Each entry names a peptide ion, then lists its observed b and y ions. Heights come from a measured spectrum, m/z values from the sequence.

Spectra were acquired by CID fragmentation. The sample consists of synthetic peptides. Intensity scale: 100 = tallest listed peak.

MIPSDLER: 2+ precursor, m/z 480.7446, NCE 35
175.119(1%) y1+
245.132(28%) b2+
304.162(1%) y2+
310.156(1%) y5++
342.185(1%) b3+
358.682(84%) y6++
415.224(1%) y7++
417.246(1%) y3+
429.217(1%) b4+
532.273(1%) y4+
544.244(1%) b5+
619.305(1%) y5+
657.328(1%) b6+
716.357(100%) y6+
786.370(1%) b7+
829.441(1%) y7+

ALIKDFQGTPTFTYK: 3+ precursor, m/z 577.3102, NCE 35
185.128(9%) b2+
271.171(1%) b5++
298.213(5%) b3+
310.176(2%) y2+
378.700(31%) y6++
408.734(19%) b7++
411.224(2%) y3+
426.307(2%) b4+
429.224(6%) y7++
437.245(4%) b8++
487.769(96%) b9++
536.295(1%) b10++
541.334(5%) b5+
558.292(6%) y4+
586.819(4%) b11++
595.298(2%) y10++
652.812(3%) y11++
659.340(7%) y5+
660.353(4%) b12++
688.403(5%) b6+
710.877(2%) b13++
716.859(8%) y12++
756.393(100%) y6+
773.401(55%) y13++
792.409(3%) b14++
816.461(12%) b7+
857.440(3%) y7+
873.483(6%) b8+
914.462(12%) y8+
974.531(13%) b9+
1042.520(1%) y9+
1071.583(1%) b10+
1172.631(1%) b11+
1189.589(1%) y10+
1319.699(1%) b12+

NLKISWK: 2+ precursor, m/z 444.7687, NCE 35
147.113(7%) y1+
228.134(17%) b2+
267.158(1%) y4++
331.205(12%) y5++
333.192(8%) y2+
356.229(4%) b3+
371.716(1%) b6++
387.747(25%) y6++
420.224(24%) y3+
469.313(9%) b4+
533.308(62%) y4+
556.345(5%) b5+
661.403(100%) y5+
742.425(15%) b6+
774.487(6%) y6+

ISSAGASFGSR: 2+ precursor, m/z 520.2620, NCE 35
175.119(2%) y1+
201.123(21%) b2+
262.151(7%) y2+
277.140(1%) y5++
288.155(3%) b3+
312.659(1%) y6++
319.172(24%) y3+
341.169(25%) y7++
359.193(13%) b4+
376.688(1%) y8++
416.214(7%) b5+
420.204(28%) y9++
463.720(7%) y10++
466.241(27%) y4+
487.251(15%) b6+
553.273(57%) y5+
574.283(5%) b7+
624.310(30%) y6+
681.331(100%) y7+
721.352(6%) b8+
752.369(27%) y8+
778.373(3%) b9+
839.401(84%) y9+
865.405(1%) b10+
926.433(20%) y10+

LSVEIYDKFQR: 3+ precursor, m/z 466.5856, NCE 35
175.119(1%) y1+
201.123(22%) b2+
225.627(1%) y3++
289.674(2%) y4++
300.192(1%) b3+
303.178(1%) y2+
347.188(1%) y5++
428.719(7%) y6++
429.234(8%) b4+
450.246(4%) y3+
485.261(16%) y7++
542.318(2%) b5+
548.290(1%) b9++
549.783(42%) y8++
578.341(3%) y4+
612.319(1%) b10++
642.833(100%) y10++
693.368(1%) y5+
705.382(1%) b6+
820.409(1%) b7+
856.431(1%) y6+
948.504(1%) b8+
969.515(1%) y7+
1095.572(1%) b9+
1098.558(1%) y8+

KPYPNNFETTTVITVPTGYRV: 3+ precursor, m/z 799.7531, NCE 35
226.155(1%) b2+
274.187(1%) y2+
298.164(1%) y5++
346.690(1%) y6++
389.218(2%) b3+
396.224(1%) y7++
431.216(1%) b7++
437.251(4%) y3+
486.271(1%) b4+
494.272(3%) y4+
503.290(2%) y9++
546.261(1%) b9++
595.320(4%) y5+
600.314(1%) b5+
603.348(2%) y11++
647.309(5%) b11++
692.373(100%) y6+
696.843(14%) b12++
704.396(2%) y13++
714.357(4%) b6+
753.385(23%) b13++
791.441(16%) y7+
842.451(1%) y15++
853.443(55%) b15++
861.425(4%) b7+
892.489(19%) y8+
899.473(1%) y16++
952.494(3%) b17++
956.494(1%) y17++
981.004(2%) b18++
990.468(2%) b8+
1005.573(19%) y9+
1062.536(6%) b19++
1086.552(1%) y19++
1091.516(2%) b9+
1104.641(2%) y10+
1135.079(1%) y20++
1140.587(4%) b20++
1192.563(1%) b10+
1205.689(1%) y11+
1293.611(1%) b11+
1306.737(1%) y12+
1392.679(2%) b12+
1407.784(1%) y13+
1505.763(1%) b13+
1606.811(1%) b14+
1705.880(1%) b15+